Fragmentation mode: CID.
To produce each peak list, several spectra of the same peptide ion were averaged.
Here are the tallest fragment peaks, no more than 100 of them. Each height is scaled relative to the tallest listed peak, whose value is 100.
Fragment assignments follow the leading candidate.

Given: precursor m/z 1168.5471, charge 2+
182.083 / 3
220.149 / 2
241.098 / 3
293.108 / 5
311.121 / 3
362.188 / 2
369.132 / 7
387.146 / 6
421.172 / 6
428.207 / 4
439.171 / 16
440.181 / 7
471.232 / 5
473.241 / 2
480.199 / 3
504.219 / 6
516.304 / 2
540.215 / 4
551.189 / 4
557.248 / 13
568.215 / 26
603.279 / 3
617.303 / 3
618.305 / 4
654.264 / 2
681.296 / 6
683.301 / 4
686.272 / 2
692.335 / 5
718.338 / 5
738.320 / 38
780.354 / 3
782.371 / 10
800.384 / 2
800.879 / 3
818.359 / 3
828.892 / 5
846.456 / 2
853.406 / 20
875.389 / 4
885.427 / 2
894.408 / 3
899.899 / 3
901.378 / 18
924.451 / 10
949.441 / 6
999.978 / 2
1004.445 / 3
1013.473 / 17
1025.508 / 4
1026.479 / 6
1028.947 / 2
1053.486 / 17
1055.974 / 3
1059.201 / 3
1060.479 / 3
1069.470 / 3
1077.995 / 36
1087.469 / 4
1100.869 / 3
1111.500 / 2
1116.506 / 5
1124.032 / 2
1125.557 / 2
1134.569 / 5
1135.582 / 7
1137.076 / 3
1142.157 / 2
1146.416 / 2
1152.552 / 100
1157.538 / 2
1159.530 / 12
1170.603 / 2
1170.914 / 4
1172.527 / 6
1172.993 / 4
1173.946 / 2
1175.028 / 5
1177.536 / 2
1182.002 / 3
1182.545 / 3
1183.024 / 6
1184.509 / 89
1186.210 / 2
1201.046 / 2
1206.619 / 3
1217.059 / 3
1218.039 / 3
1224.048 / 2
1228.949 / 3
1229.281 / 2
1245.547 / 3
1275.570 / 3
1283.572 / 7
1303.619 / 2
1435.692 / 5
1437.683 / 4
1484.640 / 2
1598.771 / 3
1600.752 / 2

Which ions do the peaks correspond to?
* 1152.55 = b11
* 1184.51 = y9
* 738.32 = y6
* 1078.00 = b19 2+
* 568.22 = y4
* 853.41 = b8
* 901.38 = y7
* 1013.47 = b18 2+
* 1053.49 = b10
* 439.17 = y3
* 1159.53 = p-H2O 2+
* 782.37 = b7
* 924.45 = b9
* 440.18 = y3 isotope
* 1283.57 = y10
* 369.13 = EQE-H2O internal
* 421.17 = y3-H2O
* 387.15 = EQE internal
* 504.22 = PWYG internal
* 949.44 = b17 2+
* 681.30 = y5
* 293.11 = y2-H2O
* 471.23 = b4
* 1435.69 = b13
* 1134.57 = b11-H2O
* 718.34 = b13 2+
* 683.30 = b6
* 1087.47 = y8
* 428.21 = GIEQ internal
* 551.19 = y4-NH3
* 1069.47 = y8-H2O
* 311.12 = y2
* 182.08 = y1
* 617.30 = PWYGI internal
* 1004.45 = b18-H2O 2+
* 1598.77 = b14

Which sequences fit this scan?
VFSHPDVAAEVPWYGIEQEY - 99%